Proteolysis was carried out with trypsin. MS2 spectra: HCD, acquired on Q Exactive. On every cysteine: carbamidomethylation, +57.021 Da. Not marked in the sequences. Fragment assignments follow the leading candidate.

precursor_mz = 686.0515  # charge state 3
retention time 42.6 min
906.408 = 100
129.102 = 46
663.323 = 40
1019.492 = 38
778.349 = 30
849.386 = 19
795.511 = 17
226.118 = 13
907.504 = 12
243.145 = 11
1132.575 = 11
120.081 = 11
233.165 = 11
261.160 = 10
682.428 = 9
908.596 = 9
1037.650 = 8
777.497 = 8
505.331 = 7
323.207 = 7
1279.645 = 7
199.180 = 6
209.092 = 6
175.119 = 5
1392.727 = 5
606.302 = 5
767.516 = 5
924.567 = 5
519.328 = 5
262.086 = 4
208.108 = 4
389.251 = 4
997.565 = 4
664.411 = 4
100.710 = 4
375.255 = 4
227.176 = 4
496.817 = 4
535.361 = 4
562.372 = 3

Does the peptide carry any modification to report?
No modification to report.

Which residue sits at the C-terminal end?
Residue: arginine (R).

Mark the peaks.
120.081 = imm. F; 175.119 = y1; 199.180 = int(LL-CO); 226.118 = b2-NH3; 227.176 = int(LL); 233.165 = int(LF-CO); 243.145 = b2; 261.160 = int(LF); 323.207 = int(PPK); 389.251 = y3; 519.328 = b9^2; 535.361 = int(PPKVL); 606.302 = y5; 663.323 = y6; 664.411 = b6; 682.428 = int(PPKVLF); 777.497 = b7; 778.349 = y7; 849.386 = y8; 906.408 = y9; 907.504 = y17^2; 924.567 = b8; 1019.492 = y10; 1037.650 = b9; 1132.575 = y11; 1279.645 = y12; 1392.727 = y13

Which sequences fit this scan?
KNPPKVLFLLGADGGCITR 0.99

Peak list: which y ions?
y1, y3, y5, y6, y7, y8, y9, y10, y11, y12, y13 and y17.

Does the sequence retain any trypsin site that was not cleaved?
Uncut after K1 and K5; total 2.

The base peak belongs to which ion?
The ion y9 gives the peak at m/z 906.408; it corresponds to the last 9 residues (GADGGCITR), charge 1+.